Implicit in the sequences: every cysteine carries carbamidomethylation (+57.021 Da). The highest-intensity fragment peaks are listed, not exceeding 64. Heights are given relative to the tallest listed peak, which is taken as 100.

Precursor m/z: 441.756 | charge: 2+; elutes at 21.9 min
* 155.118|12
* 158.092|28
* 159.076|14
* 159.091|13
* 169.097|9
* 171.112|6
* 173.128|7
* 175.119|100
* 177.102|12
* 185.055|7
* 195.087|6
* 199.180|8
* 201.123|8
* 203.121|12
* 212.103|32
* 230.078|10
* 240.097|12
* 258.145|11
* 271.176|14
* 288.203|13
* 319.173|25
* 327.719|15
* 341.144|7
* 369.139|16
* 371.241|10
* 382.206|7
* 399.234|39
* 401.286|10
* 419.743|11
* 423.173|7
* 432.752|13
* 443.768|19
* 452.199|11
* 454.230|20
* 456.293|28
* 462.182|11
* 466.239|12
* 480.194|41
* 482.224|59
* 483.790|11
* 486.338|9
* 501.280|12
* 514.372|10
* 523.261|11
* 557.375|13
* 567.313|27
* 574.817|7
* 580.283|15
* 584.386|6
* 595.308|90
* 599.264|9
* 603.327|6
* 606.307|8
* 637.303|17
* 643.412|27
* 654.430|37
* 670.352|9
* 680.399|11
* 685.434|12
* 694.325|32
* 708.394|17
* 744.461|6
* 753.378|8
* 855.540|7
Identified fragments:
175.119  y1
595.308  b5
482.224  b4
212.103  a2
158.092  y1-NH3
567.313  a5
643.412  y5
454.230  a4
708.394  b6
369.139  b3
271.176  y2-NH3
432.752  p-H2O 2+
288.203  y2
240.097  b2
680.399  a6
514.372  y4
401.286  y3
341.144  a3
Sequences that fit: {"[Gln->pyro-Glu]-QQELLIR": "98%"}
Backbone bonds with an ion: 5 of 6
Stretches of unproven order: Q1-Q2
Another precursor seems to contribute: HGGGGGGFGGGGFGSR (3+), giving b2 195.087, y3 319.173, b6 423.173, y4 466.239, b7 480.194, y5 523.261, y6 580.283, y7 637.303, y8 694.325

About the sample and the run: The biological source of the sample is Nicotiana benthamiana. The sample: material: leaf. Digestion was done with trypsin. Peptides were fragmented with HCD and the spectra were recorded on Q Exactive.